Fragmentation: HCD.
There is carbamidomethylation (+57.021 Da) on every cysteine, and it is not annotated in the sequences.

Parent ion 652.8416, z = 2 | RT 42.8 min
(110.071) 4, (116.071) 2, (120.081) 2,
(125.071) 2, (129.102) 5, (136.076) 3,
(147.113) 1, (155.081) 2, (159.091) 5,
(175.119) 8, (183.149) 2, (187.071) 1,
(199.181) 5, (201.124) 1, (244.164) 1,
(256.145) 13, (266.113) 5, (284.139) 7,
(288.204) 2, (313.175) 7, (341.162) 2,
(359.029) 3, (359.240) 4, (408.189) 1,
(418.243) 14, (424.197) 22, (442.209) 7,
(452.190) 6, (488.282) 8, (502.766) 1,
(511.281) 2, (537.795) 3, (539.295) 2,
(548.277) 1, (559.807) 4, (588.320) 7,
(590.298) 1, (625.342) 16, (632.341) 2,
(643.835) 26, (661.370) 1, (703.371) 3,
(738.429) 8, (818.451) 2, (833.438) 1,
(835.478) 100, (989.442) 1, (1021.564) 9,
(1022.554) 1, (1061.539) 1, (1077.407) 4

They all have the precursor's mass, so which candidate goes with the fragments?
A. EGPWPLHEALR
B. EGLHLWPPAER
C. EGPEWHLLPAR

A fits best.

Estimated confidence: almost certain, 99%
Peak annotations: 175.119 y1 +R, 288.204 y2 +L, 359.240 y3 +A, 488.282 y4 +E, 625.342 y5 +H, 313.175 y5++, 738.429 y6 +L, 835.478 y7 +P, 418.243 y7++, 1021.564 y8 +W, 511.281 y8++, 559.807 y9++ +P, 588.320 y10++ +G, 187.071 b2 +EG, 818.451 y7-NH3, 502.766 y8-NH3++, 266.113 b3-H2O, 452.190 b4-H2O, 643.835 precursor-H2O++, 155.081 int. GP, 256.145 int. PW-CO, 284.139 int. PW, 341.162 int. GPW, 661.370 int. PLHEAL, 110.071 imm(H), 159.091 imm(W)